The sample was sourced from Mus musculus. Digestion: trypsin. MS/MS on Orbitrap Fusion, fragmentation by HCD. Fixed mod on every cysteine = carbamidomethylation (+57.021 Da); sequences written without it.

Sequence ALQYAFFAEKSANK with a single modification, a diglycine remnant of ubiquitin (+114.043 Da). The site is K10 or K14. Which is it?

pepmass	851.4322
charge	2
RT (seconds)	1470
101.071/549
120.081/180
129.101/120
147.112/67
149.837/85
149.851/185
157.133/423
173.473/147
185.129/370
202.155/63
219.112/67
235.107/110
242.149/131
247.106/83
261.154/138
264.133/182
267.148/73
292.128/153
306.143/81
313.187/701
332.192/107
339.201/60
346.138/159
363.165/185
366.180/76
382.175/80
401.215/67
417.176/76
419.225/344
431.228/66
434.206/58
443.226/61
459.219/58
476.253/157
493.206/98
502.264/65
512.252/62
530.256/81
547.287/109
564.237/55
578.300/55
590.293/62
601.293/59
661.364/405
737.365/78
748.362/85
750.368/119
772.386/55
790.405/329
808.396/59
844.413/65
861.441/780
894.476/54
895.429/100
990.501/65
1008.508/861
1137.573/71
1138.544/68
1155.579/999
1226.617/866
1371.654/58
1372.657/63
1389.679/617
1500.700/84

The site that agrees with y1 at 147.112, y3 at 332.192 and y4 at 419.225 is K10 and not K14. K10 bears the modification, and the peptide is ALQYAFFAEK(+114.04)SANK.

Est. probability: 0.99
Matched peaks: [(147.112, "y1"), (261.154, "y2"), (332.192, "y3"), (419.225, "y4"), (661.364, "y5"), (790.405, "y6"), (861.441, "y7"), (431.228, "y7++"), (1008.508, "y8"), (1155.579, "y9"), (1226.617, "y10"), (1389.679, "y11"), (185.129, "b2"), (313.187, "b3"), (476.253, "b4"), (547.287, "b5"), (129.101, "y1-H2O"), (401.215, "y4-H2O"), (844.413, "y7-NH3"), (990.501, "y8-H2O"), (1137.573, "y9-H2O"), (1138.544, "y9-NH3"), (1372.657, "y11-NH3"), (1500.700, "y12-NH3"), (750.368, "y12-H2O++"), (459.219, "b4-NH3"), (530.256, "b5-NH3"), (895.429, "b8-NH3"), (157.133, "a2"), (219.112, "int AF"), (235.107, "int YA"), (242.149, "int LQ"), (264.133, "int QY-CO"), (292.128, "int QY"), (363.165, "int QYA"), (366.180, "int AFF"), (382.175, "int YAF"), (443.226, "int AEK(+114.04)"), (590.293, "int FAEK(+114.04)"), (101.071, "imm. Q"), (120.081, "imm. F")]